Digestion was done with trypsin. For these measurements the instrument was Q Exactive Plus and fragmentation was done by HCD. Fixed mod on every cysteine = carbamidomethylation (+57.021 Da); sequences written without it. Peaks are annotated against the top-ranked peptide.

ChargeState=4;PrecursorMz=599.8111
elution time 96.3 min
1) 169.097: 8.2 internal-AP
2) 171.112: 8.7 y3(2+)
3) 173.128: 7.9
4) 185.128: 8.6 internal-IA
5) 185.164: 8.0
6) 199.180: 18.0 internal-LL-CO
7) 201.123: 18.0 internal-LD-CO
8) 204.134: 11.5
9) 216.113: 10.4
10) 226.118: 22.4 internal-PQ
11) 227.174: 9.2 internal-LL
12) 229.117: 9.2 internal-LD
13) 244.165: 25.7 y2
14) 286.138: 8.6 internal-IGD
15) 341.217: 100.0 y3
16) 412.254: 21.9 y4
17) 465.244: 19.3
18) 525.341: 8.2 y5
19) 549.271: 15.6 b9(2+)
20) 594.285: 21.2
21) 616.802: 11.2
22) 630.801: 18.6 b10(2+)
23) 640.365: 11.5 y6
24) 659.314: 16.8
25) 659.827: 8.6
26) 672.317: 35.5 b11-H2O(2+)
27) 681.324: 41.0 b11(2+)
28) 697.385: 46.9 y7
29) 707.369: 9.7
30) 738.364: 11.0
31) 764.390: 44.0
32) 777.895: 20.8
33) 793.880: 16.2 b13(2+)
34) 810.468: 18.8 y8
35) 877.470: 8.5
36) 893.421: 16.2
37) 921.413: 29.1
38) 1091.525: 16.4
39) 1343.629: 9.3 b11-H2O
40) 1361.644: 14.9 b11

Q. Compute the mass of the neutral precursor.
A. Mass (neutral) 2395.215 Da, computed as (m/z − 1.00728) × 4.

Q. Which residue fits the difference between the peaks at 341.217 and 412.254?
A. With a residue mass of 71.037, alanine (A) matches the gap of 71.037.

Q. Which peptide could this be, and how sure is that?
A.
1) FAQ(deam)HLLDRDYTPQIGDIAPPK - 0.85

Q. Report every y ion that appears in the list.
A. y2, y3, y4, y5, y6, y7 and y8.